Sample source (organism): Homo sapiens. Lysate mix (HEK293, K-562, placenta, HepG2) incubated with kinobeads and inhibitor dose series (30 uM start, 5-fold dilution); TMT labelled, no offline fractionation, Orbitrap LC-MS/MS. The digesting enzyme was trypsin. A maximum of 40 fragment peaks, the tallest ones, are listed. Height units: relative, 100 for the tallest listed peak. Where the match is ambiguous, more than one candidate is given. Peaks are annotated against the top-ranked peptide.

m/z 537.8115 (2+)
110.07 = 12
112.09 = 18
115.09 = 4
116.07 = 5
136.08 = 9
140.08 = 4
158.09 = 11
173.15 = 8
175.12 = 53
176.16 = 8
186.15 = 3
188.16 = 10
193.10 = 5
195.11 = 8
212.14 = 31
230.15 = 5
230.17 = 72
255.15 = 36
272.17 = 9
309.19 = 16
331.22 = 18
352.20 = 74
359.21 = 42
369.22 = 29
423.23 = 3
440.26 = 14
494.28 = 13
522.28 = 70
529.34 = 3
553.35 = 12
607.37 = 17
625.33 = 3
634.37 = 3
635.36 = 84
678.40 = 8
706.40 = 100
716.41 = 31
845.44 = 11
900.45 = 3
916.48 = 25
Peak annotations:
175.12	y1 +R
272.17	y2 +P
369.22	y3 +P
440.26	y4 +A
553.35	y5 +L
716.41	y6 +Y
359.21	b1 +(tmt)-E
522.28	b2 +Y
635.36	b3 +L
706.40	b4 +A
158.09	y1-NH3
255.15	y2-NH3
352.20	y3-NH3
423.23	y4-NH3
331.22	a1
494.28	a2
607.37	a3
678.40	a4
195.11	internal-PP
112.09	Imm-R-NH3
136.08	Imm-Y
230.17	intact tag
Interpretation: (tmt)-EYLAPPR
ID confidence: near certain
Alternatives: none
Modified residues: a TMT 6/10/11-plex tag on the N-terminus; Formula: C47[13C]4H80N11[15N]O13; Monoisotopic mass: 1073.6072 Da; Precursor mass error: +1.1 ppm; Bond coverage: 6 of 6; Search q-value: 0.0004; Protein: Cyclin-dependent kinase 9 (CDK9, P50750); Position in protein: 337-343; Species: Homo sapiens; Residues whose order the peaks leave open: none